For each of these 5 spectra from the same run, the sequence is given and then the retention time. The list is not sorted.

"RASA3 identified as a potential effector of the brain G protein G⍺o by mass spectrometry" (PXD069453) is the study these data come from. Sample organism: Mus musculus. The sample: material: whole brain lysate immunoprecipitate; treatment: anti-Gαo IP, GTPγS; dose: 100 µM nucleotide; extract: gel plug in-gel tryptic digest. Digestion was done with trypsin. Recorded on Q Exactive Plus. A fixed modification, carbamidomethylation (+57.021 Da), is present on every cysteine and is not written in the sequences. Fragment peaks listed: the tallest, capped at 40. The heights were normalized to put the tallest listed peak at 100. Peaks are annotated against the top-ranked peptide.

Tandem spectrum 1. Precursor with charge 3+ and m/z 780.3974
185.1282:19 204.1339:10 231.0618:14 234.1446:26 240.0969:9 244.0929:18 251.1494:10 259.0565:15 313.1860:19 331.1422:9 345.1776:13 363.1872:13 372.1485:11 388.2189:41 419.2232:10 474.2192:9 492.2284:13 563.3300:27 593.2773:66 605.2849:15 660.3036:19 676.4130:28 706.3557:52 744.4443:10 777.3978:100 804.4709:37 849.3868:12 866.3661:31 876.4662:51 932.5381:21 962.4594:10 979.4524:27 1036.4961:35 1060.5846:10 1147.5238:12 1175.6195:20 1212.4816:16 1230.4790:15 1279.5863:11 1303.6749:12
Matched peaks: 185.1282 b2, 234.1446 y2, 244.0929 int QD, 251.1494 int IH, 313.1860 b3, 331.1422 int CVA, 345.1776 y3-H2O, 363.1872 y3, 372.1485 int QQD, 474.2192 y4-H2O, 492.2284 y4, 563.3300 b5, 593.2773 y5, 676.4130 b6, 706.3557 y6, 777.3978 y7, 804.4709 b7, 876.4662 y8, 932.5381 b8, 1036.4961 y9, 1060.5846 b9, 1147.5238 y10-NH3, 1175.6195 b10, 1279.5863 y11, 1303.6749 b11
Proposed sequence: LAQIHIQQQDQCVAITEESK - very high, 99%
Eluted at 84.3 min

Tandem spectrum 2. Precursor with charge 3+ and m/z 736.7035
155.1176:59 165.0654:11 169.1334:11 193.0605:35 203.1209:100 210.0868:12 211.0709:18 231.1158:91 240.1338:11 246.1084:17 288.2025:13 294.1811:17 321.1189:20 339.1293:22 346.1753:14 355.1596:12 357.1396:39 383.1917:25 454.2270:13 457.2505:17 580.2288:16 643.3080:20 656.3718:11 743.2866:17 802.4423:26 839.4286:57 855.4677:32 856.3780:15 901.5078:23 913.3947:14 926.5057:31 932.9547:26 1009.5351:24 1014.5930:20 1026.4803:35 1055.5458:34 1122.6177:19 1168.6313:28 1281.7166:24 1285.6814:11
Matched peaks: 203.1209 a2, 231.1158 b2, 294.1811 y2, 383.1917 int PVAD, 580.2288 int PGQCH, 643.3080 y5, 839.4286 y7, 932.9547 y16^2, 1009.5351 y9, 1122.6177 y10, 1285.6814 y11
Proposed sequence: VMLPGQCHYLGLPVADYFK - very high, 99%
Eluted at 151.3 min

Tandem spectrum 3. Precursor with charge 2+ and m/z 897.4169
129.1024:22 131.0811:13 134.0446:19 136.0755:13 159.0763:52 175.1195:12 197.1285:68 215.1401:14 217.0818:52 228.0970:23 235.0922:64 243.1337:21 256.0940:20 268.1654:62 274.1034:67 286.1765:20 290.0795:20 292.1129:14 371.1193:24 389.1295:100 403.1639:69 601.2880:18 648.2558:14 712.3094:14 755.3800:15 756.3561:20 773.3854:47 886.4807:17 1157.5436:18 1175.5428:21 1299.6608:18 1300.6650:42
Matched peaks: 131.0811 int GT-CO, 134.0446 y1, 159.0763 int GT, 197.1285 b2-H2O, 215.1401 b2, 217.0818 y2-H2O, 235.0922 y2, 243.1337 int LE, 268.1654 b3-H2O, 274.1034 y3-H2O, 286.1765 b3, 290.0795 int CE, 292.1129 y3, 389.1295 y4-H2O, 403.1639 int LCE, 601.2880 y6-H2O, 755.3800 b7-H2O, 756.3561 b7-NH3, 773.3854 b7, 1175.5428 b10
Proposed sequence: ITALENMLCELVDGTD - very high, 99%
Eluted at 170.7 min

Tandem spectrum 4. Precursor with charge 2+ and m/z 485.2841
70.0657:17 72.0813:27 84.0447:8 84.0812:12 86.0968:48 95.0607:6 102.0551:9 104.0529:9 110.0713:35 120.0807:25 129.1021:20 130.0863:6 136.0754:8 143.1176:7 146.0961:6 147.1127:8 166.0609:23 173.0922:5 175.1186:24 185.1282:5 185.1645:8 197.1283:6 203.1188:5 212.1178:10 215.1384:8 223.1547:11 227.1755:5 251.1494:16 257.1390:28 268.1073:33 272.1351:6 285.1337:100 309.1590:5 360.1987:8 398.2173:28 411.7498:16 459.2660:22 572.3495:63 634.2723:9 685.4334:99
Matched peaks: 72.0813 imm V, 86.0968 imm L/I, 110.0713 imm H, 120.0807 imm F, 175.1186 y1, 223.1547 int HL-CO, 227.1755 int LL, 251.1494 int HL, 257.1390 a2, 272.1351 y2-NH3, 285.1337 b2, 360.1987 y3, 398.2173 b3, 411.7498 y7^2, 459.2660 y4, 572.3495 y5, 685.4334 y6
Proposed sequence: FHLLVANR - very high, 99%
Eluted at 75.1 min

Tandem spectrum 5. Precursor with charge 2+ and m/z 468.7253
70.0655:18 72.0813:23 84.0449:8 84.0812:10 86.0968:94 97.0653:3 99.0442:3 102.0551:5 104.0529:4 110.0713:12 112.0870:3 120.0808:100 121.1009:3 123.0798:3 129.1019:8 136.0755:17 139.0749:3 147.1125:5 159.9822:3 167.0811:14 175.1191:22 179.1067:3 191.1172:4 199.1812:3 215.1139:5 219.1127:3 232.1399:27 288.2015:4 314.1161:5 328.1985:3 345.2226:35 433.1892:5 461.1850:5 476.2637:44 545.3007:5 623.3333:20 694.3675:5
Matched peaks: 84.0449 a1, 86.0968 imm L/I, 104.0529 imm M, 112.0870 imm R-NH3, 120.0808 imm F, 175.1191 y1, 191.1172 int AF-CO, 215.1139 y2-NH3, 219.1127 int AF, 232.1399 y2, 314.1161 b3, 328.1985 y3-NH3, 345.2226 y3, 433.1892 a4, 461.1850 b4, 476.2637 y4, 623.3333 y5, 694.3675 y6
Proposed sequence: [Gln->pyro-Glu]-QMAFMLGR - very high, 99%
Eluted at 138.0 min